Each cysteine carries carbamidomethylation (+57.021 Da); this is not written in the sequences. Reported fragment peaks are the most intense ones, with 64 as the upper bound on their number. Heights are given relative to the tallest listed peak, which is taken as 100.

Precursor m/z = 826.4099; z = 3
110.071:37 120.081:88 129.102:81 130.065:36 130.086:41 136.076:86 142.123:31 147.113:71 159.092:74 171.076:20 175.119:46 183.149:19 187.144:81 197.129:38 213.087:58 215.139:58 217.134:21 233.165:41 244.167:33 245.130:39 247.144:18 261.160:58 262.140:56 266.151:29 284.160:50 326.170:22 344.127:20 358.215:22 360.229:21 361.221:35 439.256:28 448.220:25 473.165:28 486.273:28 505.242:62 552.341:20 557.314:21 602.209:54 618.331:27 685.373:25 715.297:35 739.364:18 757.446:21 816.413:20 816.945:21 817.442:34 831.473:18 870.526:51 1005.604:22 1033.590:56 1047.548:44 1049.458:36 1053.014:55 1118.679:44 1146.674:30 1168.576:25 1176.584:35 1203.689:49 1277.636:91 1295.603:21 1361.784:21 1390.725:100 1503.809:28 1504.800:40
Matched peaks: 175.119 y1; 187.144 a2; 197.129 b2-H2O; 215.139 b2; 284.160 b3-H2O; 344.127 PDM internal; 361.221 y3; 715.297 PDMEEI internal; 831.473 y7; 1047.548 y9; 1053.014 y18^2+; 1176.584 y10; 1277.636 y11; 1390.725 y12; 1503.809 y13
Rank 1: ITSAPDMEEILTESENKLDSVR
Assignment confidence: 90%
PTMs: none; Monoisotopic mass: 2476.2003 Da; Error: +3.1 ppm; Backbone bonds with an ion: 10 of 21; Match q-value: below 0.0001; Protein match: Translin-associated protein X (TSNAX, U3KPA0); Protein positions: 77-98; Measured neutral mass: 2476.208 Da
Likely also present: RPFGVSLLYIGWDK (2+, m/z 825.95): 147.113 y1; 262.140 y2; 448.220 y3; 505.242 y4; 618.331 y5; 870.526 b8; 1033.590 b9; 1146.674 b10; 1203.689 b11; 1504.800 b13

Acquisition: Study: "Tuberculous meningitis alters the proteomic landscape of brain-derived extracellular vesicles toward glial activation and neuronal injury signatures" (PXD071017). This sample is of Oryctolagus cuniculus origin. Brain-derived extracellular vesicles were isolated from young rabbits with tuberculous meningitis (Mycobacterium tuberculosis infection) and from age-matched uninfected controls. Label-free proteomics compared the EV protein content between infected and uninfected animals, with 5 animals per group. Brain tissue EVs isolated by differential centrifugation and size exclusion chromatography; SDS solubilization, trypsin/LysC digestion, C18 desalting; nanoLC-MS/MS on Orbitrap Exploris 240, 110 min gradient, label-free. Recorded for this sample: material: brain-derived extracellular vesicles. The sample was digested using trypsin. Note that the instrument was Orbitrap Exploris 240.